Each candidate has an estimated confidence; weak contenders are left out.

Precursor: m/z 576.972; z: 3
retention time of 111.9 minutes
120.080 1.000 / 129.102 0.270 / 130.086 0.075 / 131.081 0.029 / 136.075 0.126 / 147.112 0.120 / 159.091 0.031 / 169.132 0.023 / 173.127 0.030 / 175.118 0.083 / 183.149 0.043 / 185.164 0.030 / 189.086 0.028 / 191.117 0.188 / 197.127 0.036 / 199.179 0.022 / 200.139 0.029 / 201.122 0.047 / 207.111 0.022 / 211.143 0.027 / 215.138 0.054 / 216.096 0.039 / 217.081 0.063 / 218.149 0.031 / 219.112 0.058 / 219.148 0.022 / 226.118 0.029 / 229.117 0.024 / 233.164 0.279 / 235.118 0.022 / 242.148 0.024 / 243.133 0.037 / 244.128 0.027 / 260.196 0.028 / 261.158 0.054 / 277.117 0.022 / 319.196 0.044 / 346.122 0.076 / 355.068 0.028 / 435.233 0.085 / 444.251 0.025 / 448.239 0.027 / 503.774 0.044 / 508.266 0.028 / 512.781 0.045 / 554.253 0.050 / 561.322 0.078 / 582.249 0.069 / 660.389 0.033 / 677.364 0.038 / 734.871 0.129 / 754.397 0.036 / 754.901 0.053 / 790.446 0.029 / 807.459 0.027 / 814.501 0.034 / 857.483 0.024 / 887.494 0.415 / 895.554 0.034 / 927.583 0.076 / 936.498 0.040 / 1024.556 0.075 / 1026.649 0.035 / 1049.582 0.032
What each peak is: {"y1 +R": 175.118, "y3 +PY": 435.233, "y5 +LE": 677.364, "y6 +L": 790.446, "y7 +P": 887.494, "y7++": 444.251, "y8 +H": 1024.556, "y8++": 512.781, "y12++": 734.871, "b2 +FL": 261.158, "y8-H2O++": 503.774, "a2": 233.164, "internal LS-CO": 173.127, "internal PL-CO": 183.149, "internal SE-CO": 189.086, "internal LS": 201.122, "internal PL": 211.143, "internal LE-CO": 215.138, "internal SE": 217.081, "internal EV": 229.117, "internal HP": 235.118, "internal LE": 243.133, "internal SEE": 346.122, "imm F": 120.080, "imm Y": 136.075}
First choice: FLSEEVHPLLEPYR
Conf.: 0.99
Modifications: none | Elemental formula: C81H121N19O23 | Explained intensity: 60% | Organism: Sparus aurata | Residues whose order the peaks leave open: F1-L2, S3-V6, L10-E11, P12-Y13
Probably co-isolated: KVLQALELLK [z=2] - y1 147.112, y2 260.196, y7 814.501, b8 895.554, y8 927.583, y9 1026.649

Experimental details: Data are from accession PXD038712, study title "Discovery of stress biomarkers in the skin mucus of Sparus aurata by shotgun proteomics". The sample was prepared from Sparus aurata. Recorded for this sample: material: skin mucus; treatment: repeated net-handling. Proteolysis: trypsin. Mass spectrometer: Q Exactive.